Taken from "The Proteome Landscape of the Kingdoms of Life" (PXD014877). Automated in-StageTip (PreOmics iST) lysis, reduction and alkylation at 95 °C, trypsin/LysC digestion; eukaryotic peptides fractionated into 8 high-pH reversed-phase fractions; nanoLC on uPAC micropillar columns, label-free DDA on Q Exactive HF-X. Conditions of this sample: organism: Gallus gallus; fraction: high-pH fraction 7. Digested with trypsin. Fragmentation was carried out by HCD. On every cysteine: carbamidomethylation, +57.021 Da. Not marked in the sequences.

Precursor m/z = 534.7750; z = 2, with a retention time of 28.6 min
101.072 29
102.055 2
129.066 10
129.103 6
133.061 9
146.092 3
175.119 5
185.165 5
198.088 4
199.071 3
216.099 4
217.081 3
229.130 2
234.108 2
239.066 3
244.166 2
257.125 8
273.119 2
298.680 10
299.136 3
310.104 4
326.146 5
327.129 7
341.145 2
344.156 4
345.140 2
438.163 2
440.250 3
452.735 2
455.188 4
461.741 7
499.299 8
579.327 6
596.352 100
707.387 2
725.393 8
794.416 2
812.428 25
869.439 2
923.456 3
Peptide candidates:
1) GAQSEPPVQR | near certain, 99%
Theoretical neutral mass: 1067.5360 Da; Share of listed intensity explained: 84%; Bonds covered: 6 of 9; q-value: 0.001; Source protein: CD99 molecule (chicken D blood group) (CD99, A0A3Q3A7M3); Position in protein: 163-172; Species: Gallus gallus; Stretches of unproven order: G1-A2, P7-Q9
Peak labels: a2 101.07 | imm. E 102.06 | b2 129.07 | y1 175.12 | internal QS-H2O 198.09 | internal SE-H2O 199.07 | internal QS 216.10 | internal SE 217.08 | a3 229.13 | b3 257.13 | y5 2+ 298.68 | b4-H2O 326.15 | b4-NH3 327.13 | b4 344.16 | internal QSE 345.14 | b5-H2O 455.19 | y8-H2O 2+ 461.74 | y4 499.30 | y5-NH3 579.33 | y5 596.35 | y6-H2O 707.39 | y6 725.39 | y7-H2O 794.42 | y7 812.43 | y8-NH3 923.46